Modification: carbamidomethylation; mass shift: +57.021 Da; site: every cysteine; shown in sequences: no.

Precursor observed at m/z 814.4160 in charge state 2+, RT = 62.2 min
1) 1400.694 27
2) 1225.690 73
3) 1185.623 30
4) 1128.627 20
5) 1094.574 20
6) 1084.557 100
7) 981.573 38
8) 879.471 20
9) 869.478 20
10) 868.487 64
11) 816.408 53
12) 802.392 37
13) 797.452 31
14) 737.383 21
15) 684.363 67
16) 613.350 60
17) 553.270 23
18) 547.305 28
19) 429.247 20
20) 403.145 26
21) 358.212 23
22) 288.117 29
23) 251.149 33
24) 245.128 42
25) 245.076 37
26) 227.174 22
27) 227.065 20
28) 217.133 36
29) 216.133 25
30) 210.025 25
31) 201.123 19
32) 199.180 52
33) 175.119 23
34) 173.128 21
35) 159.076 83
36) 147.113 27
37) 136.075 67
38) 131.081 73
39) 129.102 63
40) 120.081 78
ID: SAEDPFIAIHAESKL
Est. probability: 0.99
Close rivals: -
Chemical formula: C73H114N18O24
Mass error: -4.8 ppm
Share of listed intensity explained: 57%
Backbone bonds with an ion: 9 of 14
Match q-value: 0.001
Peptide ends: one end was not made by the enzyme
Order taken from the database: S1-A2, A11-L15
Fragment matches:
547.305 y5
684.363 y6
797.452 y7
868.487 y8
981.573 y9
1128.627 y10
1225.690 y11
613.350 y11(2+)
159.076 b2
288.117 b3
403.145 b4
131.081 a2
216.133 SK internal
217.133 PF-28 internal
227.065 ED-18 internal
245.076 ED internal
245.128 PF internal
251.149 IH internal
358.212 PFI internal
429.247 PFIA internal
120.081 imm F

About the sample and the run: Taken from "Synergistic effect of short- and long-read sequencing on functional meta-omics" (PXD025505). Conditions of this sample: organism: human gut metagenome; material: feces; clinical group: healthy; extract: protein fraction from sequential DNA/RNA/protein extraction, in-gel tryptic digest. Proteins were cut into peptides with trypsin. The spectra were recorded on Q Exactive HF.